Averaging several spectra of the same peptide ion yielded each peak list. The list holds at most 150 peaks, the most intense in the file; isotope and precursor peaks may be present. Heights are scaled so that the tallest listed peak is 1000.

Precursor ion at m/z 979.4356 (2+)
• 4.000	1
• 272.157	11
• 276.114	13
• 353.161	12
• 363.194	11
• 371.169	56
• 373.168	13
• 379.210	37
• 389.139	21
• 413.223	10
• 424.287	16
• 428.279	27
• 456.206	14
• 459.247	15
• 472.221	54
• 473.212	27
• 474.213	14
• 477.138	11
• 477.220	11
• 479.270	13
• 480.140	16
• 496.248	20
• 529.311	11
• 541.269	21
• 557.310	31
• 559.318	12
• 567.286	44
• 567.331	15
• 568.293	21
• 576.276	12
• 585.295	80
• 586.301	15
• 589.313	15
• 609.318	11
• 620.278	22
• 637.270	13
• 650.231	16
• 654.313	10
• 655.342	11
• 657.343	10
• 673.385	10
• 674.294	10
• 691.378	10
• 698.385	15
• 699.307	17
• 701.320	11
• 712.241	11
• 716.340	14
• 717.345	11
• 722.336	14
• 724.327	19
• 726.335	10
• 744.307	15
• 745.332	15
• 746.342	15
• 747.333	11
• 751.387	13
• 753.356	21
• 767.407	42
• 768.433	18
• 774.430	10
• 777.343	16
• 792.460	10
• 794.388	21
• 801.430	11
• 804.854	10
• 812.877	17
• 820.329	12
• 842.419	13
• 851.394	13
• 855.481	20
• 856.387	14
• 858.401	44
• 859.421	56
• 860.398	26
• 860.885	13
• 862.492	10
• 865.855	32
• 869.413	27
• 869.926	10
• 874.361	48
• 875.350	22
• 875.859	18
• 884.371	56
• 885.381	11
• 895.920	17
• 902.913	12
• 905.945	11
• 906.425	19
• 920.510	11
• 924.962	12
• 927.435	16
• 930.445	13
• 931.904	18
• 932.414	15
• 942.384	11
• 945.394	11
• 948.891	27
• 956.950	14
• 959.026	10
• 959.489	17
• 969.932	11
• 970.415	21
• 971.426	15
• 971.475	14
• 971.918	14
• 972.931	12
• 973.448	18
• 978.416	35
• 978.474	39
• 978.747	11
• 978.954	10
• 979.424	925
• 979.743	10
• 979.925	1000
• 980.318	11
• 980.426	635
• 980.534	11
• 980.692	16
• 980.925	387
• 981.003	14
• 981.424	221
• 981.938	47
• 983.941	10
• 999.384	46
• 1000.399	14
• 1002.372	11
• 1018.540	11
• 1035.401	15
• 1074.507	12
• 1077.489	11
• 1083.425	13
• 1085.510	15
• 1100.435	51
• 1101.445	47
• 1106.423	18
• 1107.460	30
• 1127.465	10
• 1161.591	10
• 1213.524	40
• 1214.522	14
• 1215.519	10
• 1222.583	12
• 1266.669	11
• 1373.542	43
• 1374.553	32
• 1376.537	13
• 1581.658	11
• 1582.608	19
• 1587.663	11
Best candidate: PLC(+57.02)TLC(+57.02)LTDC(+57.02)DMVFGR (very strong, 99%)
Elemental formula: C81H132N22O26S4; Explained intensity: 67%; Bonds covered: 11 of 15; Stretches of unproven order: P1-L2, M12-V13, F14-R16
Matched peaks:
b3-H2O: 353.161
b3: 371.169
y3: 379.210
b4: 472.221
a5: 557.310
b5-H2O: 567.286
b5-H2O isotope: 568.293
b5: 585.295
b5 isotope: 586.301
y5: 609.318
a6: 717.345
y6: 724.327
b6: 745.332
b6 isotope: 746.342
b6 2nd isotope: 747.333
b7: 858.401
y14-NH3^2: 865.855
y14^2: 874.361
y7: 884.371
y7 isotope: 885.381
b8: 959.489
precursor-H2O^2: 970.415
precursor^2: 979.424
precursor^2 isotope: 979.925
precursor^2 2nd isotope: 980.426
precursor^2 3rd isotope: 980.925
y8: 999.384
y8 isotope: 1000.399
b9: 1074.507
y9-NH3: 1083.425
y9: 1100.435
y9 isotope: 1101.445
y10: 1213.524
y10 isotope: 1214.522
y10 2nd isotope: 1215.519
y11: 1373.542
y11 isotope: 1374.553
y13: 1587.663

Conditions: Organism: Zea mays. Fragmentation: CID.